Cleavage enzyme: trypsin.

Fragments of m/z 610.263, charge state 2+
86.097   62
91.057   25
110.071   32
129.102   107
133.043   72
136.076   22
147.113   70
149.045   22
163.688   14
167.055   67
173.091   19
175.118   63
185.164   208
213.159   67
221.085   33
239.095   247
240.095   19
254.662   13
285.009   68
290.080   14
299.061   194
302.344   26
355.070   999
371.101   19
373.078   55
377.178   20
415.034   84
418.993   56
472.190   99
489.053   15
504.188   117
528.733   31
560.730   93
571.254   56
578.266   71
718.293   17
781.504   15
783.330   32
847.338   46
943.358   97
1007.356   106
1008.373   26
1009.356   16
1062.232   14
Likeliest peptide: VLC[Carbamidomethyl]EM[Oxidation]GHSDR (confidence 0.99)
Intensity explained: 33%
Bond coverage: 7 of 9
Measured neutral mass: 1218.511 Da
Residues the ladder does not order: G6-H7, S8-D9
Marked peaks:
- 185.16: a2
- 504.19: y8²⁺
- 1007.36: y8
- 472.19: y8-CH4SO²⁺
- 560.73: y9²⁺
- 133.04: imm C(cam)
- 578.27: parent-CH4SO²⁺
- 213.16: b2
- 175.12: y1
- 86.10: imm L/I
- 571.25: y5
- 847.34: y7
- 110.07: imm H
- 528.73: y9-CH4SO²⁺
- 377.18: y3
- 718.29: y6